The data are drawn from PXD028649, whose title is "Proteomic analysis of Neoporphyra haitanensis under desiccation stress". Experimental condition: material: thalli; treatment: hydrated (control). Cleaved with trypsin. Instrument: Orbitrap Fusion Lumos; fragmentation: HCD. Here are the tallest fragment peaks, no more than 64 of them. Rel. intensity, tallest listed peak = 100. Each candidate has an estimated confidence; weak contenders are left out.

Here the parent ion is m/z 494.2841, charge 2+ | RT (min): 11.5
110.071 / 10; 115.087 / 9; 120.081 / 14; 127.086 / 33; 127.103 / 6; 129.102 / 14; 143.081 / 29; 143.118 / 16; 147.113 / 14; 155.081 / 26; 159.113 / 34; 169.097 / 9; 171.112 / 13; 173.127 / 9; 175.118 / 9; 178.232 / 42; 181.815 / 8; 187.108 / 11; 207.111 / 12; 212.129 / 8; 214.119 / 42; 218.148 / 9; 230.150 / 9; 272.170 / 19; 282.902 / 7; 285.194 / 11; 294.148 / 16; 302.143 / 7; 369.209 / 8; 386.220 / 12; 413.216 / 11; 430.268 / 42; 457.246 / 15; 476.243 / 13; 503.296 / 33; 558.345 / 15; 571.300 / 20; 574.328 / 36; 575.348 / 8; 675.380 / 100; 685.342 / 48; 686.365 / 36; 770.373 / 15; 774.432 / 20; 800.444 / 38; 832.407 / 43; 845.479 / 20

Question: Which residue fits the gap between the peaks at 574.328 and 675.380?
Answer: The separation is 101.052, consistent with threonine (T) at residue mass 101.048.

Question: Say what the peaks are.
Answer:
  175.118 y1 +R
  503.296 y5
  574.328 y6 +A
  675.380 y7 +T
  774.432 y8 +V
  845.479 y9 +A
  143.081 b2 +AA
  214.119 b3 +A
  115.087 a2

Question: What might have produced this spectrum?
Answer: AAAVTAATVGR
Confidence: firm, 99%

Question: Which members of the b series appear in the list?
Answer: b2 and b3.

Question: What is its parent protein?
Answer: Uncharacterized protein (I4F81_012427, A0ACC3CIG7, Pyropia yezoensis), residues 492 to 502.